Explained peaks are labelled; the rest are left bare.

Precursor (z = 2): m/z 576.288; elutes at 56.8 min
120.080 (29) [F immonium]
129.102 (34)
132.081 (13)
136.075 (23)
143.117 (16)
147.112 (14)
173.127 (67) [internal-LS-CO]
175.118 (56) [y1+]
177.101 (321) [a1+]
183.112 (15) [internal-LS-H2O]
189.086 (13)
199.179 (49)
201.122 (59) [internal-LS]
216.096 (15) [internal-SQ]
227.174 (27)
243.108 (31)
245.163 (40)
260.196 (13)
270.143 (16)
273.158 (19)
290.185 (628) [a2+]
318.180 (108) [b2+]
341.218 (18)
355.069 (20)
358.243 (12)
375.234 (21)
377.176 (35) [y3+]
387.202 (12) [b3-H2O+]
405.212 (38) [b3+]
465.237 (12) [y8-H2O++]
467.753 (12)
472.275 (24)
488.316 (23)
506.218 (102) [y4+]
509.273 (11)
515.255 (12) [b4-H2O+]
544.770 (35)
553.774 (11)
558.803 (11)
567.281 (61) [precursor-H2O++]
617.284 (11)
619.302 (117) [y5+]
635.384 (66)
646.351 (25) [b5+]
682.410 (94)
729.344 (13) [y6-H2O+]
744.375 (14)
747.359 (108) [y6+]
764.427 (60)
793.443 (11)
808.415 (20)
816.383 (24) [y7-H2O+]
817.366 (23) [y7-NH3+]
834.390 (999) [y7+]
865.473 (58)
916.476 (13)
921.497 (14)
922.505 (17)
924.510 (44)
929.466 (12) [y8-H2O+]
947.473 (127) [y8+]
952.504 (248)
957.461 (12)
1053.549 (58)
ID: [+57.0215]-FLSQIESDR
Confidence: 0.80
Runners-up: other [0.20]
Measured neutral mass: 1150.561 Da

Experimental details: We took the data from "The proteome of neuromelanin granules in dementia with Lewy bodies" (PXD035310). The sample is from Homo sapiens. Protease: trypsin. Precursors were fragmented using HCD; instrument: Orbitrap Fusion Lumos.